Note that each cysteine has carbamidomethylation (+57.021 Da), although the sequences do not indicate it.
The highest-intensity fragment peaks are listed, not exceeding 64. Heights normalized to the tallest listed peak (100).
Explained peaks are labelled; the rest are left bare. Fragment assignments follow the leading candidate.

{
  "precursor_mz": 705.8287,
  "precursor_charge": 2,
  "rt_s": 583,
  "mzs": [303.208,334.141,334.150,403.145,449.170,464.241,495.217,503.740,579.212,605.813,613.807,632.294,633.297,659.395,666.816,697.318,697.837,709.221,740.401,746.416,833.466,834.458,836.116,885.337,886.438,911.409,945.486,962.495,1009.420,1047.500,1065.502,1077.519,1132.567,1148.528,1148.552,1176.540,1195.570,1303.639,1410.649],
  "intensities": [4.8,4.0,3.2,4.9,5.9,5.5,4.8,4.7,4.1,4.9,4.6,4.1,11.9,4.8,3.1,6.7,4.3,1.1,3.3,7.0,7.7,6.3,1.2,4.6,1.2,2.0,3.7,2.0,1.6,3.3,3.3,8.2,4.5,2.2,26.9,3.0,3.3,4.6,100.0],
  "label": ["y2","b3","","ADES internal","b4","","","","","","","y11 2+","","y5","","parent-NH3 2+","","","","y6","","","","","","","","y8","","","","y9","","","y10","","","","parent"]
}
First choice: FDADESSDQLKR, 0.99
Theoretical neutral mass: 1409.6423 Da
Precursor mass error: +0.4 ppm
Matched intensity: 62%
Backbone bonds with an ion: 7 of 11
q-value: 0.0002
Order not shown by the fragments: E5-S6, D8-L10, K11-R12

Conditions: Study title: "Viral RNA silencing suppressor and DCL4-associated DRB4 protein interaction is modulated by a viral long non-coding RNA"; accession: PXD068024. The origin of the sample is Nicotiana benthamiana. Experimental condition: material: leaf; treatment: TurboID-EYFP-p14 (bait); extract: streptavidin enrichment of biotinylated proteins; dose: 200 µM biotin; time: 40 h post-infiltration plus 6 h biotin; method: timsTOF Pro 2, DDA. The sample was digested using trypsin.